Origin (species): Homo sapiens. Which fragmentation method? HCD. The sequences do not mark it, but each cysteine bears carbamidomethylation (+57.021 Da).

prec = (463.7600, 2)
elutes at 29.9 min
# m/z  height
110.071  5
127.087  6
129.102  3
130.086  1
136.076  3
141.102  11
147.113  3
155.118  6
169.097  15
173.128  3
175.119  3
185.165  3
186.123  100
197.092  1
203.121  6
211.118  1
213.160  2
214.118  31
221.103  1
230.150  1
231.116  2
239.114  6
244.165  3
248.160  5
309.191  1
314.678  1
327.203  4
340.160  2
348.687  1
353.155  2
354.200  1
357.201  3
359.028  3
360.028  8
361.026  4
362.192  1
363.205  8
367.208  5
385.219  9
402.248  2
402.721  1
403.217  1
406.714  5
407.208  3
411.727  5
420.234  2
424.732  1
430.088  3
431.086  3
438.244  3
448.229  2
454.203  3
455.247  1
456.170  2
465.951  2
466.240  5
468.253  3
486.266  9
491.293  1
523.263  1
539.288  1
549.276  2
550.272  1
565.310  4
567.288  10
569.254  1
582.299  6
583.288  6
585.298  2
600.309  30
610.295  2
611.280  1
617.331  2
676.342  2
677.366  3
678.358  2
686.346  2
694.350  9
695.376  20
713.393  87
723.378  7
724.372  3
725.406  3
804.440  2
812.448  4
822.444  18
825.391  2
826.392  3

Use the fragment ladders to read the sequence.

Since the precursor at m/z 463.7600 has charge 2+, its neutral mass is 925.505 Da.

y-ion series, C-terminus onward, starting at 19.018 (water plus a proton):
y1 147.113: +128.095 = K
y2 248.160: +101.047 = T
y3 385.219: +137.059 = H
y4 486.266: +101.047 = T
y5 600.309: +114.043 = N
y6 713.393: +113.084 = L/I
What remains between the final y ion and the whole peptide (MH+)? 213.12 = a gap consistent with G + R, or N + V

b ladder from the N-terminus, baseline proton = 1.007:
b2 214.118: +213.111 = a gap consistent with G + R, or N + V
b3 327.203: +113.085 = L/I

Result: [213.111]LNTHTK, incomplete where a mass is shown. I and L are not distinguished.

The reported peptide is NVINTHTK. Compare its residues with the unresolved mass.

213.111 = NV (calculated 213.111)
Whole peptide: calculated 925.498 Da, measured 925.505.

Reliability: high, 90%
Explained peaks:
ion	m/z
y1 +K	147.113
y2 +T	248.160
y3 +H	385.219
y4 +T	486.266
y5 +N	600.309
y6 +I	713.393
y6^2+	357.201
b2 +NV	214.118
b3 +I	327.203
y1-H2O	129.102
y1-NH3	130.086
y2-H2O	230.150
y3-H2O	367.208
y4-H2O	468.253
y5-H2O	582.299
y5-NH3	583.288
y6-H2O	695.376
y6-NH3^2+	348.687
b2-NH3	197.092
b3-H2O	309.191
a2	186.123
prec-NH3^2+	455.247
VI-CO internal	185.165
TH-CO internal	211.118
VI internal	213.160
TH-H2O internal	221.103
TH internal	239.114
THT internal	340.160
NTH internal	353.155
NTHT internal	454.203
INTH internal	466.240
imm H	110.071